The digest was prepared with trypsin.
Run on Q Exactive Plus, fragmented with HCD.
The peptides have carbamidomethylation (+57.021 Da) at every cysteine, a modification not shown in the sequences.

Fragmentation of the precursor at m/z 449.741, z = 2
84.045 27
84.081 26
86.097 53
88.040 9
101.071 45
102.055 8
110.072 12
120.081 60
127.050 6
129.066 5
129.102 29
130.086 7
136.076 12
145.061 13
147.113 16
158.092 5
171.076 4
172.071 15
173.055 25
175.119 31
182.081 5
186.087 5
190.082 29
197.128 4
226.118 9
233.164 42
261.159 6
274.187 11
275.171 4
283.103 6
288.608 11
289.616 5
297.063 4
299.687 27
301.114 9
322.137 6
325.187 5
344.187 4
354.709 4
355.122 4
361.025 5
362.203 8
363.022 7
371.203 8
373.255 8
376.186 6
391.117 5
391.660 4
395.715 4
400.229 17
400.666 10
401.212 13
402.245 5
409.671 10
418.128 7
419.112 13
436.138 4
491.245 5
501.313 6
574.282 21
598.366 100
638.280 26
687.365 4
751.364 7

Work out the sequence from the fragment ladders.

The precursor, m/z 449.741 with charge state 2+, has neutral mass 897.467 Da.

Take water plus a proton (19.018) as the start and read the y series from the C-terminus:
y1 175.119: +156.101 = R
y2 274.187: +99.068 = V
y3 373.255: +99.068 = V
y4 501.313: +128.058 = Q
y5 598.366: +97.053 = P
From the end of the y ladder to the whole peptide (MH+): 300.11 = tentatively H + Y, or N + W, order unknown

Series: b; read from: N-terminus; start: a proton (1.007):
b2 173.055: +172.048 = tentatively D + G, order unknown
b3 301.114: +128.059 = Q

That gives [172.048 Da]QPQVVR; these steps do not settle the rest.

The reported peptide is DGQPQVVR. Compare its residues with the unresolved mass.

172.048 = DG (calculated 172.048)
The peptide's calculated mass is 897.467 Da.

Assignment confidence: very strong
Ions assigned: 175.119 is y(1) +R, 274.187 is y(2) +V, 373.255 is y(3) +V, 501.313 is y(4) +Q, 598.366 is y(5) +P, 299.687 is y(5)++, 173.055 is b(2) +DG, 301.114 is b(3) +Q, 158.092 is y(1)-NH3, 283.103 is b(3)-H2O, 88.040 is a(1), 145.061 is a(2), 325.187 is internal-PQV, 84.045 is immonium Q-NH3, 101.071 is immonium Q
Further peaks fit a co-eluting peptide: FIM(ox)ESGAK/2 at m/z 449.72, with 147.113 is y(1), 261.159 is b(2), 275.171 is y(3), 362.203 is y(4), 491.245 is y(5), 638.280 is y(6), 751.364 is y(7)